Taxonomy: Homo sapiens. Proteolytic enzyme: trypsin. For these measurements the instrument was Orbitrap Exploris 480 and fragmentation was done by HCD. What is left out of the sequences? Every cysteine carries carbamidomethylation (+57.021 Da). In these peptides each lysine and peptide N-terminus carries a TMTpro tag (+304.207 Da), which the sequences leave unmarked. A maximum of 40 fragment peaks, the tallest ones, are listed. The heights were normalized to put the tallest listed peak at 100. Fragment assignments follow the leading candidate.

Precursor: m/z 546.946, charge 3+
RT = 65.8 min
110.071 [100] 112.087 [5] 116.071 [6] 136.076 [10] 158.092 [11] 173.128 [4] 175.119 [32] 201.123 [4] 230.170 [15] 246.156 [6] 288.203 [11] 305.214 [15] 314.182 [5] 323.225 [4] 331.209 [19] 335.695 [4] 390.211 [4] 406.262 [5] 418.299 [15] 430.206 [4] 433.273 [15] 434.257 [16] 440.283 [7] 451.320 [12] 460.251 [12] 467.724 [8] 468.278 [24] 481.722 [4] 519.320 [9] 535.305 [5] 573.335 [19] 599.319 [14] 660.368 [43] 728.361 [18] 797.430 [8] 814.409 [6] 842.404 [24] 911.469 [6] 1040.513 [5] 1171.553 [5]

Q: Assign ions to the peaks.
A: 175.119 [y1], 331.209 [y3], 460.251 [y4], 573.335 [y5], 660.368 [y6], 797.430 [y7], 911.469 [y8], 1040.513 [y9], 1171.553 [y10], 468.278 [b1], 599.319 [b2], 728.361 [b3], 842.404 [b4], 158.092 [y1-NH3], 314.182 [y3-NH3], 390.211 [y7-H2O 2+], 481.722 [b5-NH3 2+], 440.283 [a1], 814.409 [a4], 173.128 [internal-SI-CO], 201.123 [internal-SI], 110.071 [immonium H], 112.087 [immonium R-NH3], 136.076 [immonium Y], 305.214 [intact tag]

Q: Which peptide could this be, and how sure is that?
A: YMENHSIEGVR
Confidence: near certain

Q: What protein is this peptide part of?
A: Pre-mRNA-processing factor 39 (PRPF39, Q86UA1), residues 396 to 406.

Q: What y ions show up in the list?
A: y1, y3, y4, y5, y6, y7, y8, y9 and y10.

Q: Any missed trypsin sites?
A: The peptide contains none.